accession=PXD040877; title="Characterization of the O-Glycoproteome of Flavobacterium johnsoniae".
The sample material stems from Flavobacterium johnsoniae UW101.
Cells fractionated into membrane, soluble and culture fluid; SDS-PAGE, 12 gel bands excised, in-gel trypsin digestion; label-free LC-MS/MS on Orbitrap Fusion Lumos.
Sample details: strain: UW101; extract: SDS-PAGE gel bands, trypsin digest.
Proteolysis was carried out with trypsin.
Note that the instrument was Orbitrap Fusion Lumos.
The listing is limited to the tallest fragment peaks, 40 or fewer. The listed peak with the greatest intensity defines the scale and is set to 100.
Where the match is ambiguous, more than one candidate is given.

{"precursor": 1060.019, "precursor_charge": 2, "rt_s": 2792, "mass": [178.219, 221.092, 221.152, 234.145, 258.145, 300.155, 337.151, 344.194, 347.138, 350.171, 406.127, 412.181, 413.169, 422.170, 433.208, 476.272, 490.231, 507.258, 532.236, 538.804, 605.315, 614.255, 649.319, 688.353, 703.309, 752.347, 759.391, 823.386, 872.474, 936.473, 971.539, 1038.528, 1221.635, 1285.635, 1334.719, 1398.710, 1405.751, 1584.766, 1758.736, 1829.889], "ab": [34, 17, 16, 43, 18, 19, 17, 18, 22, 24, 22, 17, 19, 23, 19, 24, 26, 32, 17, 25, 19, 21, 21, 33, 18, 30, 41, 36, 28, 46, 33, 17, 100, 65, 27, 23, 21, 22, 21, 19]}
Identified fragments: 234.145 = y2 +SK, 476.272 = y4 +EI, 605.315 = y5 +E, 752.347 = y6 +M[+15.9949], 823.386 = y7 +A, 936.473 = y8 +I, 1285.635 = y11 +SYV, 1398.710 = y12 +I, 221.092 = b2 +YG, 422.170 = b5 +GSG, 688.353 = y6-CH4SO, 759.391 = y7-CH4SO, 872.474 = y8-CH4SO, 971.539 = y9-CH4SO, 1221.635 = y11-CH4SO, 1334.719 = y12-CH4SO, 1405.751 = y13-CH4SO, 347.138 = b4-H2O, 703.309 = b8-H2O, 258.145 = int SGL, 300.155 = int LDA, 350.171 = int SYV, 406.127 = int M[+15.9949]EE
Best match: YGGSGLDAISYVIAM[+15.9949]EEISK
P(correct): 0.99
Modifications: oxidation on M15
Formula: C93H147N21O33S
Explained intensity: 67%
Bond coverage: 10 of 19
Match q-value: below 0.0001
Residues the ladder does not order: Y1-G2, G3-G5, L6-A8, S10-V12, E17-I18, S19-K20